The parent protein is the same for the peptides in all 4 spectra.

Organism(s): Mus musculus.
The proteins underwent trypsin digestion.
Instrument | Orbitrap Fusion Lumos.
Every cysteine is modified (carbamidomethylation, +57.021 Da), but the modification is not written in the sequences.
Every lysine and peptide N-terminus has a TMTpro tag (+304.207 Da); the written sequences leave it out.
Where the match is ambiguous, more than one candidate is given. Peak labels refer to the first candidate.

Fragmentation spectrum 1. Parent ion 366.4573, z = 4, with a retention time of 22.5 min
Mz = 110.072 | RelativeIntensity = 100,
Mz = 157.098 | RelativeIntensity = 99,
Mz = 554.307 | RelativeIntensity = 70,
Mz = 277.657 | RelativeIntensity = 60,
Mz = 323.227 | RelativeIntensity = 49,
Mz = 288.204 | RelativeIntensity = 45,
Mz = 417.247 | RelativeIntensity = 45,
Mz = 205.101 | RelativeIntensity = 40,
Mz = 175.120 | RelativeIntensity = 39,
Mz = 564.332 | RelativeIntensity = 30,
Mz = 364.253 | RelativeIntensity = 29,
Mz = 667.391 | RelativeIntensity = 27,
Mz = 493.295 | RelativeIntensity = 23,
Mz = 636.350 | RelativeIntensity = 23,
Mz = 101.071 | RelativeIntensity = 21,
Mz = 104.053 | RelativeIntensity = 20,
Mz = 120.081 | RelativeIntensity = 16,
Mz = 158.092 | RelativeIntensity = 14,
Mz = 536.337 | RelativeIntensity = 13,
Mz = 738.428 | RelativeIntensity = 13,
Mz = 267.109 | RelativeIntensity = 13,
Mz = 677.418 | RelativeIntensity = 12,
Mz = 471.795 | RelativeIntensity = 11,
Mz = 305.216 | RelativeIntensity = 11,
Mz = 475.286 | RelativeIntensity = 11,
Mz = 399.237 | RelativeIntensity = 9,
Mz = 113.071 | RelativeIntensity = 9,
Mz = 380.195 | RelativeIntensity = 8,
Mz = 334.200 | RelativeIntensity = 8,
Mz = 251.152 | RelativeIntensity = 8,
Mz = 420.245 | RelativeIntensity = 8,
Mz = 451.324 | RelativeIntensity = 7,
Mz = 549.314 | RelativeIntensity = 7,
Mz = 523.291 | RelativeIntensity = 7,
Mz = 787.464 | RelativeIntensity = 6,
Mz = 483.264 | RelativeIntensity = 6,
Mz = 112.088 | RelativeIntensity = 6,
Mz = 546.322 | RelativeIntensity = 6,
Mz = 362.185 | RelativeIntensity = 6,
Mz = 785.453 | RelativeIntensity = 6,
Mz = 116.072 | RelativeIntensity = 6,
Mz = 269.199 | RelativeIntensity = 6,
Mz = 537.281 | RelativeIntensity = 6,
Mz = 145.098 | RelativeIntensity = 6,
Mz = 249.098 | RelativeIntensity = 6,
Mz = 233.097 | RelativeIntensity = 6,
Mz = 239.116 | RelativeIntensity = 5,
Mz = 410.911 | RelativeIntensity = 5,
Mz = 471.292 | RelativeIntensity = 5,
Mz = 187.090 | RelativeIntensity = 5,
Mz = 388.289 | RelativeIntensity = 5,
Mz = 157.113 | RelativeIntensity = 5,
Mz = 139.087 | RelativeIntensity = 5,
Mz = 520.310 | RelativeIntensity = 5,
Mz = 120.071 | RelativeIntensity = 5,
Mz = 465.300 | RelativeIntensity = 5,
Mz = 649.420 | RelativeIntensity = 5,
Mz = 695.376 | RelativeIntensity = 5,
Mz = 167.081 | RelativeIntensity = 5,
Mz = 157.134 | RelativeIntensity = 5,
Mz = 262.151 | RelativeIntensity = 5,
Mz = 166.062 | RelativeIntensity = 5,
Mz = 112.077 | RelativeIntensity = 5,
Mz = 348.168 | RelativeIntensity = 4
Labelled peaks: 175.120 = y1; 288.204 = y2; 417.247 = y3; 554.307 = y4; 277.657 = y4++; 667.391 = y5; 334.200 = y5++; 738.428 = y6; 420.245 = y7++; 158.092 = y1-NH3; 399.237 = y3-H2O; 537.281 = y4-NH3; 239.116 = int(HE-CO); 249.098 = int(HE-H2O); 251.152 = int(LH); 267.109 = int(HE); 362.185 = int(LHE-H2O); 380.195 = int(LHE); 104.053 = imm. M; 110.072 = imm. H; 112.088 = imm. R-NH3; 305.216 = cleaved tag
Leading candidate: TMSTALHELR (confidence 0.90); alternatively TSMTALHELR (confidence 0.05)
Two adjacent residues could be the other way round.

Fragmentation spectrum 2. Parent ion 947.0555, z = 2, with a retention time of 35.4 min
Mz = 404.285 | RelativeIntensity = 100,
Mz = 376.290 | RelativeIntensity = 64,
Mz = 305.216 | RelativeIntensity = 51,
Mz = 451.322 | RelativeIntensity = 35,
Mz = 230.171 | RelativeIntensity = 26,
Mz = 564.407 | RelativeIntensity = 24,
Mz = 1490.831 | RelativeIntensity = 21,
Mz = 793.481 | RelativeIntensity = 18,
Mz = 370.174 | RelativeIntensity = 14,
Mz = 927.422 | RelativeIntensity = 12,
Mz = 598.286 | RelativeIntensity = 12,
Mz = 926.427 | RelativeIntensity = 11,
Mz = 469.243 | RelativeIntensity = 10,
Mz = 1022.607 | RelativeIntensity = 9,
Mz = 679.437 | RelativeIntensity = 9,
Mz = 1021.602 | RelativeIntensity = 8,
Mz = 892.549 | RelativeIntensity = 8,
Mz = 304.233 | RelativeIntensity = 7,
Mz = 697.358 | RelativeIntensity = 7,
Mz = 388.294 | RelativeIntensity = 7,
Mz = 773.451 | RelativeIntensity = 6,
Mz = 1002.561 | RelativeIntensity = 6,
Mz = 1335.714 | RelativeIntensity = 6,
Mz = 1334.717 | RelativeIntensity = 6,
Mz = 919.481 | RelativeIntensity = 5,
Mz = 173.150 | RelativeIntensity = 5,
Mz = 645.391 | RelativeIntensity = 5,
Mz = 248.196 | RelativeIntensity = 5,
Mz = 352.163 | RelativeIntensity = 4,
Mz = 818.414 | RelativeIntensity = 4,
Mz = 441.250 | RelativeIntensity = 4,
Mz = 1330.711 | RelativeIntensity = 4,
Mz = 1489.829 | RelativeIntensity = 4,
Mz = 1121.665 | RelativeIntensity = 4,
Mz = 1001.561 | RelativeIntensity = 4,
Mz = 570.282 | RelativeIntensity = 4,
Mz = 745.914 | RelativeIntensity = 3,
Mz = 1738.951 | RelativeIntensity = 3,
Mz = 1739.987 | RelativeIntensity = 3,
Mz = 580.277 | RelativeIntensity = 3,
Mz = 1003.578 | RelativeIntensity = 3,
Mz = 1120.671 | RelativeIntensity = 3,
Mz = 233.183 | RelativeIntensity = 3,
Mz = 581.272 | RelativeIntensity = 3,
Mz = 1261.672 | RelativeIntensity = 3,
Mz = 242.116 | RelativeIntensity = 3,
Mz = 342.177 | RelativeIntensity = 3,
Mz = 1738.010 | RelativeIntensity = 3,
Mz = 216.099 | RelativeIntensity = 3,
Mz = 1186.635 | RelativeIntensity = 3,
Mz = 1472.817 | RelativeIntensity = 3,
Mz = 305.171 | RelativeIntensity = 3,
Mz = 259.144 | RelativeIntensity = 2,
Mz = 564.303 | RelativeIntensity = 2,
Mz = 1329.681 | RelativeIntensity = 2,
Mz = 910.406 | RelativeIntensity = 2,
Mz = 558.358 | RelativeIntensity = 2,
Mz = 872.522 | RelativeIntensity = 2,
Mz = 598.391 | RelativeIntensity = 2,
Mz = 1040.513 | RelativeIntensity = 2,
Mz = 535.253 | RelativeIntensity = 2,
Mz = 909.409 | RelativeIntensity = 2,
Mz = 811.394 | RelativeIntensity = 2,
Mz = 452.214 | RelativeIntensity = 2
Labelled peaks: 451.322 = y1; 564.407 = y2; 679.437 = y3; 793.481 = y4; 892.549 = y5; 1021.602 = y6; 1120.671 = y7; 1489.829 = y11; 404.285 = b1; 558.358 = b3; 645.391 = b4; 773.451 = b5; 872.522 = b6; 1001.561 = b7; 1003.578 = y6-H2O; 1472.817 = y11-NH3; 376.290 = a1; 216.099 = int(SQ); 242.116 = int(PGS); 370.174 = int(PGSQ); 469.243 = int(PGSQV); 598.286 = int(PGSQVE); 305.216 = cleaved tag; 1022.607 = y6 M+1; 1121.665 = y7 M+1
Leading candidate: VPGSQVEVNDIK (confidence 0.99)

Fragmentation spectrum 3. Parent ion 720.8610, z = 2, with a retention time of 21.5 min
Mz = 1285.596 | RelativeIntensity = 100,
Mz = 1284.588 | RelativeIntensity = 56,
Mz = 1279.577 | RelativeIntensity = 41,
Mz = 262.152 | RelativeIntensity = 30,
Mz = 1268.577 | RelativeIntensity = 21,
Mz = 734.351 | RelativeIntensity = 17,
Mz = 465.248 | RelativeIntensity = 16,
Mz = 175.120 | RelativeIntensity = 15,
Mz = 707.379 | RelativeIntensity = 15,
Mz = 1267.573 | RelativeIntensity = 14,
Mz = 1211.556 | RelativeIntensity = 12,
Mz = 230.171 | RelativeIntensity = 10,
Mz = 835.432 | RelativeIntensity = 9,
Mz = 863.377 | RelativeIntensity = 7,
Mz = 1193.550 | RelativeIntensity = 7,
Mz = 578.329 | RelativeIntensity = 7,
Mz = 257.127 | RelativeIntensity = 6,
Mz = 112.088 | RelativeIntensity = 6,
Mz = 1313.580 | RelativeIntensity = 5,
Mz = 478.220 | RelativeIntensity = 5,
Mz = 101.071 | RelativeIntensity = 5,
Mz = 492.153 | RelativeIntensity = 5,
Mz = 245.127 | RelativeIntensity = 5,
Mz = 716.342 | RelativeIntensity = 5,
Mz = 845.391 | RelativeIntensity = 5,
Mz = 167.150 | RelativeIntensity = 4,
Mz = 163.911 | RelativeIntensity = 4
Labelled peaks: 175.120 = y1; 262.152 = y2; 478.220 = y4; 734.351 = y6; 863.377 = y7; 465.248 = b1; 578.329 = b2; 707.379 = b3; 835.432 = b4; 245.127 = y2-NH3; 716.342 = y6-H2O; 845.391 = y7-H2O; 101.071 = imm. Q; 112.088 = imm. R-NH3
Leading candidate: CLEQQSESR (confidence 0.99)

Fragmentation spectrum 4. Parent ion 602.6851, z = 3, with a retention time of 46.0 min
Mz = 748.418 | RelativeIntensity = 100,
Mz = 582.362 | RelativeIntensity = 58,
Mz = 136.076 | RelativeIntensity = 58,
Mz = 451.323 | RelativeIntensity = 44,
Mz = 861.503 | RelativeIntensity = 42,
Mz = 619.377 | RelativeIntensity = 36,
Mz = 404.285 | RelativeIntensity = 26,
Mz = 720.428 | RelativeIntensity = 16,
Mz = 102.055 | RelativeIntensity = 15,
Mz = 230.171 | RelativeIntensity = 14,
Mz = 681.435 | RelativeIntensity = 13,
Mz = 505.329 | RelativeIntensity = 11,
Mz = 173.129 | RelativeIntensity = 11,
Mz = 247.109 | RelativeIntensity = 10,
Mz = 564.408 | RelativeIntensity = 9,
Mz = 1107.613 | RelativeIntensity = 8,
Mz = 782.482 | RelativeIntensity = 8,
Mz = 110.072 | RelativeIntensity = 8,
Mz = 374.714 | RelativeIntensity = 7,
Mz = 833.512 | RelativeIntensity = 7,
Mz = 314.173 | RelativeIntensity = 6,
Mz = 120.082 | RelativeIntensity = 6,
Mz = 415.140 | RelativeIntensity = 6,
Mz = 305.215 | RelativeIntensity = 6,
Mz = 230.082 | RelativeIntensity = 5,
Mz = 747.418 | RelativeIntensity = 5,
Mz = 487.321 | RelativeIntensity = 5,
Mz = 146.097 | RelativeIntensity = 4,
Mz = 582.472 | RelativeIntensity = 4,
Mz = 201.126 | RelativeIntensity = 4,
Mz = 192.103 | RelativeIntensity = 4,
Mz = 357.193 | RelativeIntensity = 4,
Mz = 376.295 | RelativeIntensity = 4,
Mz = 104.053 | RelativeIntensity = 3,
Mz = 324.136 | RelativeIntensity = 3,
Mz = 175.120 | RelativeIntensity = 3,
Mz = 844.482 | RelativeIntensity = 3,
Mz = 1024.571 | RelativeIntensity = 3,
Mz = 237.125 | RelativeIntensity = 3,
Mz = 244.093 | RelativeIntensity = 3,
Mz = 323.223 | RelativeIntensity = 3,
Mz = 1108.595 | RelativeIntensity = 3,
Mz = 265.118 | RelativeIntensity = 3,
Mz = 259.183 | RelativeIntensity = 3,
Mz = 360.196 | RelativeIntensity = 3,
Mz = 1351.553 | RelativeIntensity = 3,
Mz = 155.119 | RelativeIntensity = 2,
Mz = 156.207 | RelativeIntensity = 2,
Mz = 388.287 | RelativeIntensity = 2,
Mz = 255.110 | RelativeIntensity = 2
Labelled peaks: 451.323 = y1; 582.362 = y2; 681.435 = y3; 782.482 = y4; 404.285 = b1; 505.329 = b2; 619.377 = b3; 748.418 = b4; 861.503 = b5; 1024.571 = b6; 487.321 = b2-H2O; 844.482 = b5-NH3; 1107.613 = b7-H2O; 1108.595 = b7-NH3; 376.295 = a1; 720.428 = a4; 833.512 = a5; 173.129 = int(TV-CO); 201.126 = int(TV); 237.125 = int(YT-CO); 244.093 = int(NE); 247.109 = int(YT-H2O); 265.118 = int(YT); 102.055 = imm. E; 104.053 = imm. M; 136.076 = imm. Y; 305.215 = cleaved tag
Leading candidate: VTNELYTVMK (confidence 0.99)

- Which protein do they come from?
  SLIT-ROBO Rho GTPase-activating protein 3 (Srgap3, Q812A2).

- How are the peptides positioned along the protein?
  CLEQQSESR (34-42), VTNELYTVMK (156-165), VPGSQVEVNDIK (543-554), TMSTALHELR (967-976).

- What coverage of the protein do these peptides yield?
  Together they cover 41 out of 1099 residues (4%).